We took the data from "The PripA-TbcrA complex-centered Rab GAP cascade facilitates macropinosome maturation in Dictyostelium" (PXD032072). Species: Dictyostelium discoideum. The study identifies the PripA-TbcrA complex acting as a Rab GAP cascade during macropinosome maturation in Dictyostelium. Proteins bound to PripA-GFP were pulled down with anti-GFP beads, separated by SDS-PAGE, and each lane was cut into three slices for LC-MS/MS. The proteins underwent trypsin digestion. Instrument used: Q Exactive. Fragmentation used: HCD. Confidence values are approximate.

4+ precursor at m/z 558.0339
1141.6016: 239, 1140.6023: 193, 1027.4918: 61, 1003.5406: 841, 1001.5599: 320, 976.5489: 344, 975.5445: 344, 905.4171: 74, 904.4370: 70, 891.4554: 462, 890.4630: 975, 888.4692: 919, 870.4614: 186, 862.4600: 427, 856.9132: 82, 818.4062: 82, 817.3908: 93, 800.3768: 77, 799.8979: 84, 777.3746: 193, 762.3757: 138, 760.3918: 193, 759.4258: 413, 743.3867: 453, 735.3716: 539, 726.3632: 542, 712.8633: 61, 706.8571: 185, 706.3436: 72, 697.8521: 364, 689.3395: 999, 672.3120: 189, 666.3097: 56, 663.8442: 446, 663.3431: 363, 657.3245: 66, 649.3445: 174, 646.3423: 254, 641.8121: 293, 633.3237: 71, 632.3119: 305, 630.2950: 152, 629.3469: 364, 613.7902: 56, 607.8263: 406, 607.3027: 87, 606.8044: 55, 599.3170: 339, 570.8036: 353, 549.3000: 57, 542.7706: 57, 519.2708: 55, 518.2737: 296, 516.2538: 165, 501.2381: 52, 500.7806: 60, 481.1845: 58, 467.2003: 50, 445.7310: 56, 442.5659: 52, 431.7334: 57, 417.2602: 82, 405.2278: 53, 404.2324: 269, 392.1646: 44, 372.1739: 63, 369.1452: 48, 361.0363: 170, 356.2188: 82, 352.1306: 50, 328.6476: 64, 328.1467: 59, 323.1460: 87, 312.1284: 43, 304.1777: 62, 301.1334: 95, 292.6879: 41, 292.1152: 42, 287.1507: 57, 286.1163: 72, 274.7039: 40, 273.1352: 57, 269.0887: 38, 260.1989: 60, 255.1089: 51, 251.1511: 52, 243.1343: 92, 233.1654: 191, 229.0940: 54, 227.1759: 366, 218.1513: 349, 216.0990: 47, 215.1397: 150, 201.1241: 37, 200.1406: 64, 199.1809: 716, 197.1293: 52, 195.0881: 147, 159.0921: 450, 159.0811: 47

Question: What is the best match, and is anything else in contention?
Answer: LFRPDNFIHGQSGAGNNWAK (prob. 99%)

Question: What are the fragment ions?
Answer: 159.0921 is imm(W) | 195.0881 is HG internal | 200.1406 is y2-H2O+ | 201.1241 is y2-NH3+ | 216.0990 is QS internal | 218.1513 is y2+ | 229.0940 is NN internal | 233.1654 is a2+ | 251.1511 is IH internal | 273.1352 is NW-CO internal | 286.1163 is GNN internal | 301.1334 is NW internal | 304.1777 is FR internal | 323.1460 is HGQ internal | 372.1739 is y7-NH3++ | 404.2324 is y3+ | 417.2602 is b3+ | 442.5659 is b11+++ | 445.7310 is b7++ | 518.2737 is y4+ | 570.8036 is b9++ | 599.3170 is b10++ | 613.7902 is y12++ | 629.3469 is b5+ | 632.3119 is y5+ | 663.3431 is b11++ | 663.8442 is b11++ isotope | 672.3120 is y6-NH3+ | 689.3395 is y6+ | 697.8521 is b12-H2O++ | 706.8571 is b12++ | 726.3632 is b6-NH3+ | 735.3716 is b13++ | 743.3867 is b6+ | 762.3757 is b14-NH3++ | 800.3768 is y8-NH3+ | 817.3908 is y8+ | 862.4600 is a7+ | 890.4630 is b7+ | 904.4370 is y9+ | 975.5445 is a8+ | 976.5489 is a8+ isotope | 1003.5406 is b8+ | 1140.6023 is b9+ | 1141.6016 is b9+ isotope
Looks chimeric with: ILELEEQLK, 2+, precursor 557.83. Ions: 227.1759 is b2+ | 260.1989 is y2+ | 356.2188 is b3+ | 646.3423 is y5+ | 759.4258 is y6+ | 888.4692 is y7+ | 1001.5599 is y8+